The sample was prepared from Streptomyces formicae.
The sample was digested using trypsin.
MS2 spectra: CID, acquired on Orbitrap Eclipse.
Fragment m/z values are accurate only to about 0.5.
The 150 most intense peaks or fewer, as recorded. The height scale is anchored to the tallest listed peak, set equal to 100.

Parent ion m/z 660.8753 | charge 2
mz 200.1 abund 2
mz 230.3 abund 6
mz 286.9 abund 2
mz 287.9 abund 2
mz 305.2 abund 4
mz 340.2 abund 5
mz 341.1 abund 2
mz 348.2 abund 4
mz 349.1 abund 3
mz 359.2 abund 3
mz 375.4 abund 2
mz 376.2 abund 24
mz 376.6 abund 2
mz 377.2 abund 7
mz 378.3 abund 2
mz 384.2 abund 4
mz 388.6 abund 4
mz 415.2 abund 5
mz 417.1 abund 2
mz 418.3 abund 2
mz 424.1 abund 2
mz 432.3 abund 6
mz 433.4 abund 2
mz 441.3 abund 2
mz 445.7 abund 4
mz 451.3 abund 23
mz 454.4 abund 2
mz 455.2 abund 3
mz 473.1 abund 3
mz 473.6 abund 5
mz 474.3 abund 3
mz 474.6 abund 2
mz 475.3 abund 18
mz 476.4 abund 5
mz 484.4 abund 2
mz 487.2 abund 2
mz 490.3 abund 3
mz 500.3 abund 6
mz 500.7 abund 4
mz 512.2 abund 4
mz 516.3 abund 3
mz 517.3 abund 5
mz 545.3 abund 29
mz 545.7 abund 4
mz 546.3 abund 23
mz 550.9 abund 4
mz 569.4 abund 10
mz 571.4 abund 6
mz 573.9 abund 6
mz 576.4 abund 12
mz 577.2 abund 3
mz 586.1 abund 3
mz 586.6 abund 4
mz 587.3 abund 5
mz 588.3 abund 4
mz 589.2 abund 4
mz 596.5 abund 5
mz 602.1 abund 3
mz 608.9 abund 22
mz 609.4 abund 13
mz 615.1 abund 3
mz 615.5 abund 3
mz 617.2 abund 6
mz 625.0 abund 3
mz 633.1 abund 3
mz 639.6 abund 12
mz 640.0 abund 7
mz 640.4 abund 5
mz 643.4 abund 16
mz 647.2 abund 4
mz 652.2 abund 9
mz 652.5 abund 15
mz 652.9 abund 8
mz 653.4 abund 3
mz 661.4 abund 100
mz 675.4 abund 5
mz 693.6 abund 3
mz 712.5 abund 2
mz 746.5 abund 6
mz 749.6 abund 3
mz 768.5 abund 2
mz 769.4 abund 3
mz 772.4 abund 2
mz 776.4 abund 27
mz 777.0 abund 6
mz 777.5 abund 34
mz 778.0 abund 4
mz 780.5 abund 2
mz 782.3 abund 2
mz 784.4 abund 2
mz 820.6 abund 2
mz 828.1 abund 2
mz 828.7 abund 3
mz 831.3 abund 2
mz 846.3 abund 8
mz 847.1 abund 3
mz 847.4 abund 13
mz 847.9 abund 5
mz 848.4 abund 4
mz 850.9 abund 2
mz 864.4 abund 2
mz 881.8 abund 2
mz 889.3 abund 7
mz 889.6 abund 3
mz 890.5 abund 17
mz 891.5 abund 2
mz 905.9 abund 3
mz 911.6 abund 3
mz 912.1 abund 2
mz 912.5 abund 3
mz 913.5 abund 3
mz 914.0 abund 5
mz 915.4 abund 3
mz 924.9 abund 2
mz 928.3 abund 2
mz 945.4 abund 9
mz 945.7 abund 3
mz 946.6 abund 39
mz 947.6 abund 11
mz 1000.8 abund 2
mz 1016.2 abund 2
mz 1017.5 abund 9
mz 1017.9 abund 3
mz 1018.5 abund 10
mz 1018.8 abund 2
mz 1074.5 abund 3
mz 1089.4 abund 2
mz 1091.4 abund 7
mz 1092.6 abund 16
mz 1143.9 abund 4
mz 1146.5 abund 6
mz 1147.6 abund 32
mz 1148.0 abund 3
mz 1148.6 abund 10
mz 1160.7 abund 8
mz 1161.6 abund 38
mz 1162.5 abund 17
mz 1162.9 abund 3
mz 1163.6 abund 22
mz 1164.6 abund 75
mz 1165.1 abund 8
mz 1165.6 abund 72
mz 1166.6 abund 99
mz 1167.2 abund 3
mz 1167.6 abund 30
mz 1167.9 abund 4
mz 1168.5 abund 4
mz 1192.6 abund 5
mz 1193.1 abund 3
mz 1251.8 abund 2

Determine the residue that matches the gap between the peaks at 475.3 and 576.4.
That is a gap of 101.1, so it matches threonine (T) (residue mass 101.0).

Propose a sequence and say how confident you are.
* (+304.21)-AVTAEIGAER	high, 99%

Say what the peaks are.
946.6 = b7, 545.3 = y5, 776.4 = b5, 376.2 = b1, 475.3 = b2, 576.4 = b3, 947.6 = b7 13C, 1017.5 = b8, 652.2 = p-H2O++, 945.4 = y9, 1146.5 = b9, 476.4 = b2 13C

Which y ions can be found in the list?
y5 and y9.